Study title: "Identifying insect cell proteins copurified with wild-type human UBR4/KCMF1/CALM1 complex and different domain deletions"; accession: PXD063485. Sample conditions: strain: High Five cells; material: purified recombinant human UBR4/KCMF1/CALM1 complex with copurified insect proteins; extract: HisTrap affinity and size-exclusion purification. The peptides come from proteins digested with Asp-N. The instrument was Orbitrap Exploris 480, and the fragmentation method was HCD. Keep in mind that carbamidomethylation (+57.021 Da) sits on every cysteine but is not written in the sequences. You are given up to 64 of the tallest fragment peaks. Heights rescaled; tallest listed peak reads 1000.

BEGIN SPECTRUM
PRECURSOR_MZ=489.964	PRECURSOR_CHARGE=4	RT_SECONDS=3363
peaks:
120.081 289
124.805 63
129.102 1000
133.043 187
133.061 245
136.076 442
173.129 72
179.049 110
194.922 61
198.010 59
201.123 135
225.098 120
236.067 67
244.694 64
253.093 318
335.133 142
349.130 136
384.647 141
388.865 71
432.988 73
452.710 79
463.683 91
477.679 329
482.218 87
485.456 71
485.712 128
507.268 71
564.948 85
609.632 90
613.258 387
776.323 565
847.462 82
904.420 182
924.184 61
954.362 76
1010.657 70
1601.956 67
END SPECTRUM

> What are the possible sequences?
DHFCHAGEVKYMRFC - 0.99

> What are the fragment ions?
179.049 [y1], 482.218 [y3], 613.258 [y4], 776.323 [y5], 904.420 [y6], 452.710 [y6^2], 253.093 [b2], 349.130 [b5^2], 384.647 [b6^2], 477.679 [b8^2], 225.098 [a2], 485.456 [p-18^4], 120.081 [Imm-F], 133.043 [Imm-C(cam)], 136.076 [Imm-Y]